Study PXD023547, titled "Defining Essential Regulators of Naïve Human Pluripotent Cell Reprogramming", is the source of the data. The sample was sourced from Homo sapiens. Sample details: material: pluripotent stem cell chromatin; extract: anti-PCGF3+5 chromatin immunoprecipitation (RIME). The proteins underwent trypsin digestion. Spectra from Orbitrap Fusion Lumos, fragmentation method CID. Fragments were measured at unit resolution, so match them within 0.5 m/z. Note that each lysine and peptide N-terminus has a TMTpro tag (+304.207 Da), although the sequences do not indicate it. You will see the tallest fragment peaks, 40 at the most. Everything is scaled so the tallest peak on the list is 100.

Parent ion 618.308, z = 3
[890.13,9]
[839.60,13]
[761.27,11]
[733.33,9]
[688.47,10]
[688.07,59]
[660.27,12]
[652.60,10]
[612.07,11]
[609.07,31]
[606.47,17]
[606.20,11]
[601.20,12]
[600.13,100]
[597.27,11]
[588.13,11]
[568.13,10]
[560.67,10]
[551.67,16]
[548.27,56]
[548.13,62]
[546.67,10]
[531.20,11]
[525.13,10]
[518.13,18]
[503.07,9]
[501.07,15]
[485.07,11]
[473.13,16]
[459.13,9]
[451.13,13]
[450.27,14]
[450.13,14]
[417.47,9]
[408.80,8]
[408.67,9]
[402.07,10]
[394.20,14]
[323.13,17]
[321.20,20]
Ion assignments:
ion	m/z
y3	402.07
y4	531.20
y5	660.27
y6	761.27
y9++	560.67
b4	733.33
b7++	546.67
b8++	597.27
Match: EADLTEETEENLR - near certain
Modifications: only the fixed ones; Chemical formula: C70[13C]7H126N18[15N]2O32; Monoisotopic mass: 1851.9023 Da; Intensity explained: 12%; Cleavages seen: 5 of 12; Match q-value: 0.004; Protein match: LINE-1 type transposase domain-containing protein 1 (L1TD1, Q5T7N2); Location: 606-618; Observed mass: 1851.902 Da; Order not shown by the fragments: E1-L4, T5-E7, N11-R13